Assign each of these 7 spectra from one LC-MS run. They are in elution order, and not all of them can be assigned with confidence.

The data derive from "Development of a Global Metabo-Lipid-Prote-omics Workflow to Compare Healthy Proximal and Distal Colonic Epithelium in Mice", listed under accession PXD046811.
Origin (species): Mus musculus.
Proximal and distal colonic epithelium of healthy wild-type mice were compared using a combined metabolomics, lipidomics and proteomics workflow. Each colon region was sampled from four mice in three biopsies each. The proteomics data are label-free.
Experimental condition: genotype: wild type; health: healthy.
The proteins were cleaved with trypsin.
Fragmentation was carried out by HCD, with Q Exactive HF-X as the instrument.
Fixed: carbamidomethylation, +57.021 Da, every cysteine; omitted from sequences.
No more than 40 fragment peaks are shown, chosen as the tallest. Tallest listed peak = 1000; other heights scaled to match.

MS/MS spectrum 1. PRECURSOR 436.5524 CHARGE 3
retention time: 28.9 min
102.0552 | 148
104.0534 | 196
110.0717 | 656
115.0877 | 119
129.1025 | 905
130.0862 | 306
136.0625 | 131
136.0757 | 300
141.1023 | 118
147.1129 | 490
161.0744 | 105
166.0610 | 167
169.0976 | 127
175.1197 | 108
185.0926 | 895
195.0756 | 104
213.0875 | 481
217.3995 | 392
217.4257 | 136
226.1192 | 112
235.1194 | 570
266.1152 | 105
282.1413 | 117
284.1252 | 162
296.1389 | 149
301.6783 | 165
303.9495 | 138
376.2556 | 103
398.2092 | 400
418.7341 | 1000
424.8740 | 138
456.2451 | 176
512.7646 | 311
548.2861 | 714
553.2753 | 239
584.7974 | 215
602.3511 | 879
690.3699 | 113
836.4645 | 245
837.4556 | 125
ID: DPAGMPHPETKK (0.99)
Assigned peaks:
mz,ion
147.1129,y1
376.2556,y3
602.3511,y5
301.6783,y5^2
836.4645,y7
418.7341,y7^2
512.7646,y9^2
548.2861,y10^2
398.2092,y11^3
213.0875,b2
284.1252,b3
129.1025,y1-H2O
130.0862,y1-NH3
195.0756,b2-H2O
266.1152,b3-H2O
185.0926,a2
141.1023,internal PA-CO
169.0976,internal PA
226.1192,internal PAG
235.1194,internal PH
456.2451,internal PETK
102.0552,immonium E
104.0534,immonium M
110.0717,immonium H

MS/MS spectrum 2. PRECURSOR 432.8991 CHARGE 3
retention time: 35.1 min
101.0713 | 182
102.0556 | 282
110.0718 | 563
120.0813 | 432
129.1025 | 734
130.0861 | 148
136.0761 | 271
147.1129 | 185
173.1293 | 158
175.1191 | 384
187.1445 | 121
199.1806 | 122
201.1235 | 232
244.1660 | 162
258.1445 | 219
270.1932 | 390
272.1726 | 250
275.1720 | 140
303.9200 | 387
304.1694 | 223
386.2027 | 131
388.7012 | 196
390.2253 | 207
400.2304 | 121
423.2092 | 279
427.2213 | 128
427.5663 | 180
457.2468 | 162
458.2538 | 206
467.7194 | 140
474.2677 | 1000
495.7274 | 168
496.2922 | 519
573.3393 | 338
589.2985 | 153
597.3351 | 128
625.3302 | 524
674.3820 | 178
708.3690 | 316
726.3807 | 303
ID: HLSHSNAYVIR (0.60)
Assigned peaks:
mz,ion
175.1191,y1
427.2213,p-NH3^3
110.0718,immonium H
136.0761,immonium Y
Probably co-isolated: RLPEETVAQQK [z=3] - y1 147.1129, b2 270.1932, y2 275.1720, y4 474.2677, y5 573.3393, b5 625.3302, y6 674.3820, b6 726.3807

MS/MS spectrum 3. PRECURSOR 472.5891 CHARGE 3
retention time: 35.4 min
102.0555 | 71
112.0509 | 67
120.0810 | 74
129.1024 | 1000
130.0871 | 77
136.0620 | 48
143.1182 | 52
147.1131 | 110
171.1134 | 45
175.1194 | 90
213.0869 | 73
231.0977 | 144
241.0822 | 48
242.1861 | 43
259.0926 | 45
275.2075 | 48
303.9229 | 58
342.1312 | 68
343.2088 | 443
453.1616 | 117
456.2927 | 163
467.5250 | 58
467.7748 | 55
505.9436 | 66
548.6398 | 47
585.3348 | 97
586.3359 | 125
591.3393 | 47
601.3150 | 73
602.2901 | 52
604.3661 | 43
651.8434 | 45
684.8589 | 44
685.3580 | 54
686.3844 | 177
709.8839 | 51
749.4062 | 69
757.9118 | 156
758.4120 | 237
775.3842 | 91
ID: LTQAKEEAEQIR (0.75) / GVHTSVASATSVATK (0.05)
Assigned peaks, assuming the first:
mz,ion
175.1194,y1
601.3150,y10^2
651.8434,y11^2
102.0555,immonium E
Probably co-isolated: EETEIPAR [z=2] - b2 259.0926, y3 343.2088, y4 456.2927, y5 585.3348, y6 686.3844

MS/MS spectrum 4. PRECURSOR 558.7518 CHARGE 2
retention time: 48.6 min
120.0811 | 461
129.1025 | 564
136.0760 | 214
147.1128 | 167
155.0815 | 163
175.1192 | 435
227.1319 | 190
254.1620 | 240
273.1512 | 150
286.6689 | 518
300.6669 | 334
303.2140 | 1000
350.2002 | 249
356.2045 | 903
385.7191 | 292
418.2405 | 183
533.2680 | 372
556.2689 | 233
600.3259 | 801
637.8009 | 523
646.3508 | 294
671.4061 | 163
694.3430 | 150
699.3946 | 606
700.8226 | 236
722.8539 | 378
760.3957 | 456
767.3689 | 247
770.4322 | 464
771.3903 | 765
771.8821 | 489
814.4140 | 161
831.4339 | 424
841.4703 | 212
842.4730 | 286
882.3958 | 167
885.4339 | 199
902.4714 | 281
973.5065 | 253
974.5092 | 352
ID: FSDSGAETFR (0.90)
Assigned peaks:
mz,ion
175.1192,y1
767.3689,y7
882.3958,y8
120.0811,immonium F
Probably co-isolated: RAQPFVAAANIDDKR [z=3] - y2 303.2140, b3 356.2045, y3 418.2405, y4 533.2680, b5 600.3259, y5 646.3508, b6 699.3946, y6 760.3957, b7 770.4322, y7 831.4339, b8 841.4703, y8 902.4714, y9 973.5065

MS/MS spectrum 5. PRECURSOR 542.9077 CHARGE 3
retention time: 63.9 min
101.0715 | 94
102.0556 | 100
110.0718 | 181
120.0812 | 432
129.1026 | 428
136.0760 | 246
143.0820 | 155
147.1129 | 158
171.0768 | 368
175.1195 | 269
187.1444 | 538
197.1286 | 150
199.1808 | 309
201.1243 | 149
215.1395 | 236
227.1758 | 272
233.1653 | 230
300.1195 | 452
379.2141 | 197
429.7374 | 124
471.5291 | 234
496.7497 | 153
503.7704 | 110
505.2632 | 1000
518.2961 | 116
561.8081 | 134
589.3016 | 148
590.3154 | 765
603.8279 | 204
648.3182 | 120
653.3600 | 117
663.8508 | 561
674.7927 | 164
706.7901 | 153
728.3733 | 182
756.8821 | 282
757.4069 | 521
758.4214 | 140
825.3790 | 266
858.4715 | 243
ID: TIPM(ox)DGEHFCFTR (0.60)
Assigned peaks:
mz,ion
175.1195,y1
706.7901,y11^2
471.5291,y11^3
215.1395,b2
674.7927,y11-CH4SO^2
197.1286,b2-H2O
187.1444,a2
102.0556,immonium E
110.0718,immonium H
120.0812,immonium F

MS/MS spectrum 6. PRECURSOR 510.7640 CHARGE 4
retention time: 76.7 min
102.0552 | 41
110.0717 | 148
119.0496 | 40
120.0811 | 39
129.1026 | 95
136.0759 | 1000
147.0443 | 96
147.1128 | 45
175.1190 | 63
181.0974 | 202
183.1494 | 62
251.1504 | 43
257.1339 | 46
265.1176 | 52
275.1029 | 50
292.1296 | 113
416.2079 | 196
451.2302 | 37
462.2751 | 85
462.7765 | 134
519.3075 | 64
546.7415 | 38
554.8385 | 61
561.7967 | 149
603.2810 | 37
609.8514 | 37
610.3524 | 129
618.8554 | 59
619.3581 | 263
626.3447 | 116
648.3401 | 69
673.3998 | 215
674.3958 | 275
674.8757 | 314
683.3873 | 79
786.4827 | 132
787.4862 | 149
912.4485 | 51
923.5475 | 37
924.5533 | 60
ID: CRVPIYEPLEMDKVYK (0.90)
Assigned peaks:
mz,ion
147.1128,y1
912.4485,y7
561.7967,y9^2
416.2079,b3
257.1339,b4^2
626.3447,b5
129.1026,y1-H2O
102.0552,immonium E
136.0759,immonium Y

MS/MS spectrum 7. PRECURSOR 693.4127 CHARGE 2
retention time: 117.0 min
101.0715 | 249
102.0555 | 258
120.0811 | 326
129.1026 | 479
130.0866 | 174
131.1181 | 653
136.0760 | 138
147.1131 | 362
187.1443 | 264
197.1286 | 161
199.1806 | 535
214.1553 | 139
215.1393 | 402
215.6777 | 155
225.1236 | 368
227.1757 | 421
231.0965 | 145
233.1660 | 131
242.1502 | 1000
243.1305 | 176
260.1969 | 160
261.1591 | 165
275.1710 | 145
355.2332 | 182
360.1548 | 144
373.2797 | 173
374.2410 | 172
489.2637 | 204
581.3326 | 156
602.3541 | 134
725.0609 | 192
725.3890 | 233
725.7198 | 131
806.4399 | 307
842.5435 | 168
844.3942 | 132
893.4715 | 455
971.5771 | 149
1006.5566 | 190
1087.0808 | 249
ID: LFIQSLEGLLPR (0.45)
Assigned peaks:
mz,ion
261.1591,b2
374.2410,b3
233.1660,a2
101.0715,immonium Q
102.0555,immonium E
120.0811,immonium F
Probably co-isolated: ELKDLLQTELSGFLDVQK [z=3] - y1 147.1131, y2 275.1710, y4 489.2637, y5 602.3541, y7 806.4399, y8 893.4715, y9 1006.5566